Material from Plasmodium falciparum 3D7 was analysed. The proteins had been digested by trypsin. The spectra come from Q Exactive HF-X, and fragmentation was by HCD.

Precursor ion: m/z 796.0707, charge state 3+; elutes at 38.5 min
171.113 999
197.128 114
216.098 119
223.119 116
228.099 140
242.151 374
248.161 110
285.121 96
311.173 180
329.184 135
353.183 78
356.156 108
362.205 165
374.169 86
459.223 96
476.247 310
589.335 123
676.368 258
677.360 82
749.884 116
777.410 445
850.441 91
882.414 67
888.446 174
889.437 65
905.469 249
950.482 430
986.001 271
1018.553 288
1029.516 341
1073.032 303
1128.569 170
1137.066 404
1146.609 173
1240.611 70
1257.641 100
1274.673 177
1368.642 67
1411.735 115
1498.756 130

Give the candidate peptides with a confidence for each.
IGASSASNSLSHQQLQTSINNTK - secure

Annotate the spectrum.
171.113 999 b2
197.128 114 unassigned
216.098 119 internal NT
223.119 116 unassigned
228.099 140 unassigned
242.151 374 b3
248.161 110 y2
285.121 96 unassigned
311.173 180 b4-H2O
329.184 135 b4
353.183 78 unassigned
356.156 108 unassigned
362.205 165 y3
374.169 86 unassigned
459.223 96 y4-NH3
476.247 310 y4
589.335 123 y5
676.368 258 y6
677.360 82 unassigned
749.884 116 y13++
777.410 445 y7
850.441 91 unassigned
882.414 67 unassigned
888.446 174 b10
889.437 65 unassigned
905.469 249 y8
950.482 430 y17++
986.001 271 y18++
1018.553 288 y9
1029.516 341 y19++
1073.032 303 y20++
1128.569 170 unassigned
1137.066 404 y22++
1146.609 173 y10
1240.611 70 b13
1257.641 100 y11-NH3
1274.673 177 y11
1368.642 67 b14
1411.735 115 y12
1498.756 130 y13